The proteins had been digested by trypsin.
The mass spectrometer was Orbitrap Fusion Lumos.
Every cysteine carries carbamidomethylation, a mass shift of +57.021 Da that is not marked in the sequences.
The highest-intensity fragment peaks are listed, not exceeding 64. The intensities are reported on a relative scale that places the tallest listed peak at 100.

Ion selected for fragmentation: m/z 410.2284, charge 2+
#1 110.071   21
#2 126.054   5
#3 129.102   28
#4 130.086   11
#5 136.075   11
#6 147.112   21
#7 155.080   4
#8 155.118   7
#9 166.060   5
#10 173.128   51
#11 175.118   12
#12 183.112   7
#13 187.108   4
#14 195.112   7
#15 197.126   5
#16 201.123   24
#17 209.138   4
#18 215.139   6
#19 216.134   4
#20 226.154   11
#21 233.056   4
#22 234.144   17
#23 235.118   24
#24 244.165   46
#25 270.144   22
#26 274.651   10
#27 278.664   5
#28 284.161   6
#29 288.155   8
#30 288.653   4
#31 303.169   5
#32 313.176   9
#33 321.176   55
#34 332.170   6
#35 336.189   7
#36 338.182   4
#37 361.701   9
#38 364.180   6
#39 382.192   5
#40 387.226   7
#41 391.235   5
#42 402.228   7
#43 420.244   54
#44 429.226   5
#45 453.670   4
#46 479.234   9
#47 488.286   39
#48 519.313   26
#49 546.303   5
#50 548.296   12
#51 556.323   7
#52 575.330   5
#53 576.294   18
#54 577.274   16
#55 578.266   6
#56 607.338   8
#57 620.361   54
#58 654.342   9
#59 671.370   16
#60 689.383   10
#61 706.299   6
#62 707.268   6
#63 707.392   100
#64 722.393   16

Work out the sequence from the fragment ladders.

In neutral form, the 2+ precursor at m/z 410.2284 has a mass of 818.442 Da.

y ladder as read from the C-terminus, with water plus a proton (19.018) as the base:
y1 147.112: +128.094 = K
y2 244.165: +97.053 = P
y3 391.235: +147.070 = F
y4 488.286: +97.051 = P
y6 722.393: +234.107 = a gap (could be A + Y, or F + S, or H + P, in either order)
Remaining mass between the last y ion and MH+: 97.06 = P

b ladder, starting at 1.007 for a proton, read from the N-terminus:
b2 195.112: +194.105 = a gap consistent with P + P
b3 332.170: +137.058 = H
b4 429.226: +97.056 = P
b5 576.294: +147.068 = F
End of the b ladder to MH+ - H2O: 225.14 = a gap (could be K + P, in either order)

Joining the ladders at b 195.112 and y 722.393: 97.05 = P

Calculated mass 818.444 Da; matched peptide PPHPFPK.

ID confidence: 99%
Annotated peaks:
110.071	imm. H
129.102	y1-18
130.086	y1-17
147.112	y1
195.112	b2
226.154	y2-18
244.165	y2
288.653	b5^2
313.176	y5^2
332.170	b3
361.701	y6^2
391.235	y3
429.226	b4
488.286	y4
548.296	a5
576.294	b5
722.393	y6